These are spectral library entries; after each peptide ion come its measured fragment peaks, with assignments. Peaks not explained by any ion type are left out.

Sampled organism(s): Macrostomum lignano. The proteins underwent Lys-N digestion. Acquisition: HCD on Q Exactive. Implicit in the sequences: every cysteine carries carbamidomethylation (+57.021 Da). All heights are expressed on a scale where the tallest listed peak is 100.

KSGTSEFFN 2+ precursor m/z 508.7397
102.056  4 "imm. E"
116.035  3 "y1-NH3"
120.081  100 "imm. F"
133.061  62 "y1"
159.076  1 "int. GT"
199.072  1 "int. SE-H2O"
199.108  1 "b2-NH3"
216.135  1 "b2"
217.083  3 "int. SE"
228.098  1 "int. SGT-H2O"
246.109  1 "int. SGT"
263.103  9 "y2-NH3"
267.149  5 "int. FF-CO"
277.119  2 "int. EF"
280.130  9 "y2"
295.145  2 "int. FF"
356.193  2 "b4-H2O"
364.150  3 "int. SEF"
374.204  1 "b4"
443.225  1 "b5-H2O"
461.235  1 "b5"
562.284  1 "a6"
572.268  3 "b6-H2O"
590.279  10 "b6"
709.353  4 "a7"
719.337  4 "b7-H2O"
737.348  12 "b7"
856.421  2 "a8"
866.407  1 "b8-H2O"
884.415  3 "b8"
Reliability: 0.99

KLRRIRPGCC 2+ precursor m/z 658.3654
112.087  3 "imm. R-NH3"
179.049  2 "y1"
315.113  2 "int. PGC"
339.078  2 "y2"
398.288  3 "b3"
403.778  2 "b6-NH3++"
412.292  4 "b6++"
480.815  2 "b8-NH3++"
489.330  2 "b8++"
493.154  9 "y4"
537.779  2 "y8++"
554.390  2 "b4"
560.829  2 "b9-NH3++"
569.345  4 "b9++"
585.805  2 "y9-NH3++"
594.316  2 "y9++"
649.254  1 "y5"
649.852  100 "p-NH3++"
762.340  4 "y6"
806.551  1 "b6-NH3"
823.576  2 "b6"
918.442  3 "y7"
Reliability: 0.99

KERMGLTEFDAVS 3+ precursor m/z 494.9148
102.056  15 "imm. E"
104.053  3 "imm. M"
106.050  100 "y1"
112.087  3 "imm. R-NH3"
120.081  94 "imm. F"
159.077  5 "int. DA-CO"
187.072  6 "int. DA"
187.108  6 "y2-H2O"
203.103  11 "int. TE-CO"
205.119  10 "y2"
215.139  4 "int. LT"
231.098  19 "int. TE"
235.108  5 "int. FD-CO"
240.135  4 "b2-H2O"
258.146  5 "b2"
263.103  21 "int. FD"
334.140  6 "int. FDA"
399.718  6 "b7-H2O++"
408.724  10 "b7++"
414.247  4 "b3"
464.240  10 "b8-H2O++"
464.734  6 "b8-NH3++"
473.246  31 "b8++"
537.774  6 "b9-H2O++"
546.780  15 "b9++"
595.288  11 "b10-H2O++"
595.783  14 "b10-NH3++"
604.293  91 "b10++"
630.807  4 "b11-H2O++"
639.812  16 "b11++"
687.401  6 "a6"
715.395  11 "b6"
798.431  8 "b7-H2O"
816.444  5 "b7"
928.462  3 "b8-NH3"
945.484  16 "b8"
1207.580  13 "b10"
1278.616  5 "b11"
Reliability: 0.99

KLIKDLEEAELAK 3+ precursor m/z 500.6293
101.108  4 "a1"
102.056  12 "imm. E"
129.103  100 "y1-H2O"
130.087  14 "y1-NH3"
147.113  17 "y1"
200.140  4 "y2-H2O"
201.124  9 "y2-NH3"
218.151  15 "y2"
224.176  3 "b2-H2O"
225.160  5 "b2-NH3"
242.187  7 "b2"
291.187  3 "b5-NH3++"
312.119  3 "int. EEA-H2O"
314.171  4 "int. AEL"
330.130  5 "int. EEA"
331.234  9 "y3"
337.260  2 "b3-H2O"
355.271  6 "b3"
357.213  5 "int. IKD"
385.208  2 "int. AELA"
442.267  2 "y4-H2O"
460.277  5 "y4"
470.299  4 "int. LIKD"
486.257  2 "int. KDLE"
494.954  4 "p-NH3+++"
531.315  10 "y5"
564.302  2 "y10-H2O++"
573.307  11 "y10++"
598.393  2 "b5"
629.849  3 "y11++"
642.349  2 "y6-H2O"
660.358  13 "y6"
686.391  3 "y12++"
771.391  2 "y7-H2O"
789.400  7 "y7"
902.485  3 "y8"
999.500  2 "y9-H2O"
1017.512  10 "y9"
1145.609  4 "y10"
1169.647  2 "b10"
Reliability: 0.99